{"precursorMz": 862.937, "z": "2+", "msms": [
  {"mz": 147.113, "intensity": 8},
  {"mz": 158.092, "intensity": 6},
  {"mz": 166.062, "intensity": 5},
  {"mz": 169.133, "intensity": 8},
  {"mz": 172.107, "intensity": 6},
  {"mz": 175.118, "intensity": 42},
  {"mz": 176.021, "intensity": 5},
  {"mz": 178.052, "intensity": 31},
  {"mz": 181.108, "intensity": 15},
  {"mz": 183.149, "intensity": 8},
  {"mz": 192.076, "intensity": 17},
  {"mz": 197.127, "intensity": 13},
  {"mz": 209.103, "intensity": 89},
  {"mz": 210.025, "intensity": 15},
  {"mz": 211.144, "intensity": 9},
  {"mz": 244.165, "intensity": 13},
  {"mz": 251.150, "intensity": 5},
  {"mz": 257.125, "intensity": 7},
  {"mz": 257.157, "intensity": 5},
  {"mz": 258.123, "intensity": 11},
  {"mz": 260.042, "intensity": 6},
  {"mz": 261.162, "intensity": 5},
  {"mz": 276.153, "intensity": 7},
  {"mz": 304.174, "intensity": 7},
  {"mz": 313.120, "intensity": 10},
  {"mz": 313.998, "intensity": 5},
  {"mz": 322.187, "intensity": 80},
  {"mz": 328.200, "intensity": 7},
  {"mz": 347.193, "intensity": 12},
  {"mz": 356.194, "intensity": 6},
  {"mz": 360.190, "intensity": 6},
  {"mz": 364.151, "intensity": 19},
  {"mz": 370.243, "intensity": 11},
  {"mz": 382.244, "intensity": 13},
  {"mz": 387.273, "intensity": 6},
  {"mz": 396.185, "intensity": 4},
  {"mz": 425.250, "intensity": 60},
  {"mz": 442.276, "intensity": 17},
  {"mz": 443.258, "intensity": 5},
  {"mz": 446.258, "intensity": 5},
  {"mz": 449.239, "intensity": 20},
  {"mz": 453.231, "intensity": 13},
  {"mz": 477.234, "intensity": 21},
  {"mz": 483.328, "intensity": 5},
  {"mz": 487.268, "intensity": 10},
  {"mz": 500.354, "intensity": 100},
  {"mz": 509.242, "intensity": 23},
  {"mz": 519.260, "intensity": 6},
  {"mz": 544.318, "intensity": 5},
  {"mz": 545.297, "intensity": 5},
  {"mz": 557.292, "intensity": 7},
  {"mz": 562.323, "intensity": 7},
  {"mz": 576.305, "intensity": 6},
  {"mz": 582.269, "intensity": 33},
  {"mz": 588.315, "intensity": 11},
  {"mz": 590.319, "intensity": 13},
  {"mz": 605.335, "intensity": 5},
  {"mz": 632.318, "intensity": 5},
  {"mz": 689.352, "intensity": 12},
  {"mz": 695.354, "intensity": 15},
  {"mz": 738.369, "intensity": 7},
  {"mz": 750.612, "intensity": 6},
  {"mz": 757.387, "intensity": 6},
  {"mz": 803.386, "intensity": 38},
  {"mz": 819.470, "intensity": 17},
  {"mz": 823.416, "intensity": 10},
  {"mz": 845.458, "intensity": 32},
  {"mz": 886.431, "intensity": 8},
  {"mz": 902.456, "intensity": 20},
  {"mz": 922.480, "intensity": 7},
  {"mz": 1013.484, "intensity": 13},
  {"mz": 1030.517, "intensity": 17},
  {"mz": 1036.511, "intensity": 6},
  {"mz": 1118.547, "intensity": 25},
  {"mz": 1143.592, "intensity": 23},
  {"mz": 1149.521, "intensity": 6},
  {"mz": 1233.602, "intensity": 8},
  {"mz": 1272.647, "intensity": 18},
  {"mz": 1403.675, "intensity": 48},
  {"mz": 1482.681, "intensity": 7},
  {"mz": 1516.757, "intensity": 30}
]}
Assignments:
mz,ion
147.113,y1
181.108,a2
209.103,b2
251.150,int(HL)
276.153,y2
304.174,b3-H2O
322.187,b3
347.193,y3
446.258,y4
453.231,b4
557.292,y5-H2O
582.269,b5
632.318,y6
689.352,y7
695.354,b6
803.386,y8
823.416,b7
902.456,y9
922.480,b8
1013.484,y10-NH3
1030.517,y10
1036.511,b9
1143.592,y11
1272.647,y12
1403.675,y13
1516.757,y14
Peptide call: AHLMEIQVNGGT(+27.99)VAEK - fairly high
Modifications: formylation on T12 | Calculated monoisotopic mass: 1723.8563 Da | Matched intensity: 42% | Bonds covered: 13 of 15 | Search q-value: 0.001 | Protein's organism: Mus musculus | Observed mass: 1723.859 Da

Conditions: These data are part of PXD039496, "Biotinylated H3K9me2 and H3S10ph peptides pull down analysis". Source species: Mus musculus. Conditions of this sample: strain: EGFP-SSC cell line; material: spermatogonial stem cell lysate; treatment: H3K9me2 peptide bait; time: 48 h differentiation co-culture; extract: biotin-streptavidin peptide pull-down, on-bead digest. For digestion, trypsin was used. The mass spectrometer used for acquisition was Orbitrap Fusion Lumos. Fragment peaks have been charge-reduced to 1+ wherever their charge could be determined.